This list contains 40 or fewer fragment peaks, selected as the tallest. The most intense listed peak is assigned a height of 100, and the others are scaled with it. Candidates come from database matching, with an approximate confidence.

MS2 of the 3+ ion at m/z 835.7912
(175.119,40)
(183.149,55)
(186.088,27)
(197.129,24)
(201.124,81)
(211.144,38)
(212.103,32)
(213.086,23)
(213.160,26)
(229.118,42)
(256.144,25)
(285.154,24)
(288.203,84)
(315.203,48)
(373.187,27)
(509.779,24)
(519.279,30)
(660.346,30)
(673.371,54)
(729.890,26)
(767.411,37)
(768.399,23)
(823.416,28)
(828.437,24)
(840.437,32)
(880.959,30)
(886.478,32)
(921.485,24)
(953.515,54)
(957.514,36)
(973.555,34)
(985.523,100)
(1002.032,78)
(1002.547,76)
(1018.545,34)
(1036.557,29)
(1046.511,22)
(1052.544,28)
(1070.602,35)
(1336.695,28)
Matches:
1) D[-18.0106]FKPIANVANVANVIAVNPNFPAK, doubtful
Observed mass: 2504.352 Da
Assigned peaks:
(175.119,40) (?)
(183.149,55) (?)
(186.088,27) (?)
(197.129,24) (?)
(201.124,81) (y2-NH3)
(211.144,38) (?)
(212.103,32) (?)
(213.086,23) (?)
(213.160,26) (?)
(229.118,42) (?)
(256.144,25) (?)
(285.154,24) (internal ANV)
(288.203,84) (?)
(315.203,48) (y3)
(373.187,27) (b3)
(509.779,24) (?)
(519.279,30) (?)
(660.346,30) (b13-NH3²⁺)
(673.371,54) (y6)
(729.890,26) (?)
(767.411,37) (?)
(768.399,23) (b7)
(823.416,28) (?)
(828.437,24) (?)
(840.437,32) (?)
(880.959,30) (?)
(886.478,32) (y8)
(921.485,24) (b9-NH3)
(953.515,54) (y19-NH3²⁺)
(957.514,36) (y9)
(973.555,34) (?)
(985.523,100) (?)
(1002.032,78) (?)
(1002.547,76) (?)
(1018.545,34) (?)
(1036.557,29) (?)
(1046.511,22) (?)
(1052.544,28) (b10)
(1070.602,35) (y10)
(1336.695,28) (b13)

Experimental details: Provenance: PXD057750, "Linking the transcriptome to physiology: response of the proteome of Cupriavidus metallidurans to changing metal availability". Source organism: Cupriavidus metallidurans CH34. Experimental condition: medium: Tris-buffered mineral salt medium with sodium gluconate. The protease used was trypsin. Fragment spectra were generated by HCD and measured on Orbitrap Exploris 480.